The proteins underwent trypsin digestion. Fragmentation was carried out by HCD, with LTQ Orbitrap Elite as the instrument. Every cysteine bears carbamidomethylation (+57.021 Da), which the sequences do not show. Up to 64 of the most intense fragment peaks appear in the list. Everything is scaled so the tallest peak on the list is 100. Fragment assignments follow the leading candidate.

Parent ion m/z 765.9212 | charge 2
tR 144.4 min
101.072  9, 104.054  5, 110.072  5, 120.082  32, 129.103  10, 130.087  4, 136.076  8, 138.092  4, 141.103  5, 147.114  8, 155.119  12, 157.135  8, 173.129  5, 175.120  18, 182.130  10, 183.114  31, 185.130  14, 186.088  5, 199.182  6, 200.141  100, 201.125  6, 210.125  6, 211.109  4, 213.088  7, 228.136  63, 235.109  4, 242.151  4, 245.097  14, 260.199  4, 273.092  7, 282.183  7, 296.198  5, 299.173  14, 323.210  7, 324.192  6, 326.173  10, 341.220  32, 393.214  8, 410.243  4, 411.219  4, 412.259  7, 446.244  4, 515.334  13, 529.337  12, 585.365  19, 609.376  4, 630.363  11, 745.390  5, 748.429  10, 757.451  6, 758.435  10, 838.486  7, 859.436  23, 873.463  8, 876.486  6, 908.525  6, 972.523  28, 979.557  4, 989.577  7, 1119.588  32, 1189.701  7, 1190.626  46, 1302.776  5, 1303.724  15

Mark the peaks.
175.120 [y1 +R]; 515.334 [y4 +NLI]; 630.363 [y5 +D]; 745.390 [y6 +D]; 859.436 [y7 +N]; 972.523 [y8 +L]; 1119.588 [y9 +F]; 1190.626 [y10 +A]; 1303.724 [y11 +I]; 228.136 [b2 +NL]; 341.220 [b3 +I]; 412.259 [b4 +A]; 210.125 [b2-H2O]; 211.109 [b2-NH3]; 323.210 [b3-H2O]; 324.192 [b3-NH3]; 200.141 [a2]; 157.135 [internal IA-CO]; 185.130 [internal IA]; 446.244 [internal AFLN]; 120.082 [Imm-F]

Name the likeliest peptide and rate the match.
NLIAFLNDDNLIR
Posterior probability: 99%
Probably co-isolated: QVLSLLQYPDLLK, 2+, precursor 765.45. Ions: 147.114 [y1]; 260.199 [y2]; 585.365 [y5]; 748.429 [y6]; 876.486 [y7]; 989.577 [y8]; 1302.776 [y11]